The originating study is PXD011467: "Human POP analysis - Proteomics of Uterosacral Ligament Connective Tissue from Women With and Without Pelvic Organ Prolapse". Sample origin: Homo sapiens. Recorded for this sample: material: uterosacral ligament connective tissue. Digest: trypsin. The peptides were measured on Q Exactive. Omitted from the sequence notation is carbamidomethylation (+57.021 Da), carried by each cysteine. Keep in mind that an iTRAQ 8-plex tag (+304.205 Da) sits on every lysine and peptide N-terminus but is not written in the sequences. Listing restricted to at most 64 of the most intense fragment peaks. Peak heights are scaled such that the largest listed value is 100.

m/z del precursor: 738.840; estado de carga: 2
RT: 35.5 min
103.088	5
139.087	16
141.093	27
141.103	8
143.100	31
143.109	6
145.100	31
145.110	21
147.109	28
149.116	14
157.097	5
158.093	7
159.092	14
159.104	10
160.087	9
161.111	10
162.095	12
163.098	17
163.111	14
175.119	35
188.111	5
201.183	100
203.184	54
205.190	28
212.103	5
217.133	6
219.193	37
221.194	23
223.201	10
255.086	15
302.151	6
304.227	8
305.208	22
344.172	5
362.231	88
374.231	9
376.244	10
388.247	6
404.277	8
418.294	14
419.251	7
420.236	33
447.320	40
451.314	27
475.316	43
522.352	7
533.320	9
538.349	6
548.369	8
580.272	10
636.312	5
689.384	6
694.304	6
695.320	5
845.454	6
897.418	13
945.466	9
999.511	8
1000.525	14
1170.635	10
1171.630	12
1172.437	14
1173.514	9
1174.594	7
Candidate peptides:
1. CDNFTSSWR | 0.90
Modified residues: only the fixed ones
Explained intensity: 9%
Bonds covered: 4 of 8
Protein match: Plectin (PLEC, Q15149)
Species: Homo sapiens
Precursor neutral mass: 1475.665 Da
Residues whose order the peaks leave open: C1-D2, T5-W8
Labelled peaks: 158.093 y1-NH3, 159.092 Imm-W, 175.119 y1, 344.172 y2-NH3, 580.272 b2, 636.312 y5, 694.304 b3, 897.418 y7